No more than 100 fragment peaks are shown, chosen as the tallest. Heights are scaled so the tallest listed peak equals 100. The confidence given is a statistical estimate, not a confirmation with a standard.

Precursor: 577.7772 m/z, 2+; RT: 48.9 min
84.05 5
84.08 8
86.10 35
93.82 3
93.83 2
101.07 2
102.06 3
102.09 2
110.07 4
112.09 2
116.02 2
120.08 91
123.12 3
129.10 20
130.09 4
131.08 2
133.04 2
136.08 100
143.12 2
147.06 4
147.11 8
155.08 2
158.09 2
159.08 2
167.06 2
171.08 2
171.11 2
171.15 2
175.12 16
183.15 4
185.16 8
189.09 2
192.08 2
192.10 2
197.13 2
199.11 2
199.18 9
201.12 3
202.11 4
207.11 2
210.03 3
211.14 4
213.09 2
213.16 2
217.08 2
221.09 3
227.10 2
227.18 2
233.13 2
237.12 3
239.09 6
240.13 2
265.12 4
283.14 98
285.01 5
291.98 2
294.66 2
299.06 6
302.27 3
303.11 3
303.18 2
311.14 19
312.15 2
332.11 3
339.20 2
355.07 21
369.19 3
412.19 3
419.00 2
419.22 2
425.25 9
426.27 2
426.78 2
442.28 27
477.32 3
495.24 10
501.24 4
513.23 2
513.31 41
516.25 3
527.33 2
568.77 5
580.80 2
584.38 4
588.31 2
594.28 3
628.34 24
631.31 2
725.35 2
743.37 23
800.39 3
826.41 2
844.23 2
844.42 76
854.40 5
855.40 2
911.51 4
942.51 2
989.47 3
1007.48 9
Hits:
1) FYTDDAPGLR	99%
Chemical formula: C52H75N13O17
Precursor error: -0.5 ppm
Bond coverage: 7 of 9
Protein: Protein transport protein Sec61 subunit beta (Esi_0064_0104, D8LRD4)
Species: Ectocarpus siliculosus
Observed mass: 1153.540 Da
Residues the ladder does not order: P7-L9
Peak labels:
ion	m/z
imm(L/I)	86.10
imm(R-NH3)	112.09
imm(F)	120.08
imm(Y)	136.08
GL-CO internal	143.12
PG internal	155.08
y1-NH3	158.09
GL internal	171.11
y1	175.12
TD-CO internal	189.09
TD internal	217.08
YT-CO internal	237.12
YT internal	265.12
a2	283.14
b2	311.14
TDD internal	332.11
APGL internal	339.20
b3	412.19
y4-NH3	425.25
y4	442.28
y9-H2O++	495.24
y5	513.31
precursor-H2O++	568.77
y6	628.34
y7-H2O	725.35
y7	743.37
y8-H2O	826.41
y8	844.42
y9-H2O	989.47
y9	1007.48

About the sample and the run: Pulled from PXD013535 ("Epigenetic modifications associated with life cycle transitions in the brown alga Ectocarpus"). The sample material stems from Ectocarpus siliculosus. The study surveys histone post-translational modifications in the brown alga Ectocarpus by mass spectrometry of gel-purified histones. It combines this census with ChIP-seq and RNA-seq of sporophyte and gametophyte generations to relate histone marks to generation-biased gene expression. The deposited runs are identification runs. Histones acid-extracted from isolated nuclei, TCA-precipitated, separated on 14% SDS-PAGE; bands excised and digested with trypsin/LysC (or chymotrypsin, ArgC, elastase); nanoLC-MS/MS on Q Exactive HF-X or TripleTOF 6600, Mascot search. Conditions of this sample: strain: Ec32; material: histones from isolated nuclei; extract: acid-extracted histones, SDS-PAGE gel band, protease digest. Peptides were generated by digestion with trypsin. Instrument: Q Exactive HF-X, HCD.